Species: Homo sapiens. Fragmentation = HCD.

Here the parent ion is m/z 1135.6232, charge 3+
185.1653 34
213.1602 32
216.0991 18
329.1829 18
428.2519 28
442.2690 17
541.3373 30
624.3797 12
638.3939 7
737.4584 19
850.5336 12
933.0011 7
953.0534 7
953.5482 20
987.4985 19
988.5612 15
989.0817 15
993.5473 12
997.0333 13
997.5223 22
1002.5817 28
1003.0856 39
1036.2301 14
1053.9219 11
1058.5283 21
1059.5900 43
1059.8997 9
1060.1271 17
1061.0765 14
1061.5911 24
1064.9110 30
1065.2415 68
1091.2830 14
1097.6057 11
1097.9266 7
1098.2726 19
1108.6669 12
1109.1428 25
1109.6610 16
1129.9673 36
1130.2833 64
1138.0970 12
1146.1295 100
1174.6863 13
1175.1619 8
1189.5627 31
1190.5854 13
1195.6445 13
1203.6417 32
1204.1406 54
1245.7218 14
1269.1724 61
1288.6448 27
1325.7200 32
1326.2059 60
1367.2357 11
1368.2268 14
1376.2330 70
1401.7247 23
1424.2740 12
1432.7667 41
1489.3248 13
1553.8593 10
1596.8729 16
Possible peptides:
1) IVSQLLTLMDGLKQRAHVIVMAATNRPNSID (confidence 99%)
Formula: C147H254N44O44S2
Monoisotopic mass: 3403.8432 Da
Precursor mass error: +1.3 ppm
Organism: Homo sapiens
Precursor neutral mass: 3403.848 Da
Marked peaks: a2 185.17, b2 213.16, int SQ 216.10, int SQL 329.18, b4 428.25, int SQLL 442.27, b5 541.34, b7-H2O 737.46, b8-H2O 850.53, y17++ 933.00, b17++ 953.05, y9 987.50, y18++ 997.03, b18++ 1002.58, b18++ M+1 1003.09, y10 1058.53, y19++ 1061.08, y29+++ 1064.91, y29+++ M+1 1065.24, b10-NH3 1097.61, b20++ 1108.67, precursor-NH3+++ 1129.97, y21++ 1146.13, y11 1189.56, y22++ 1203.64, y22++ M+1 1204.14, y23++ 1269.17, y12 1288.64, y24++ 1325.72, y25-H2O++ 1367.24, y25++ 1376.23, y13 1401.72, y26-NH3++ 1424.27, y26++ 1432.77, y27++ 1489.32, y29++ 1596.87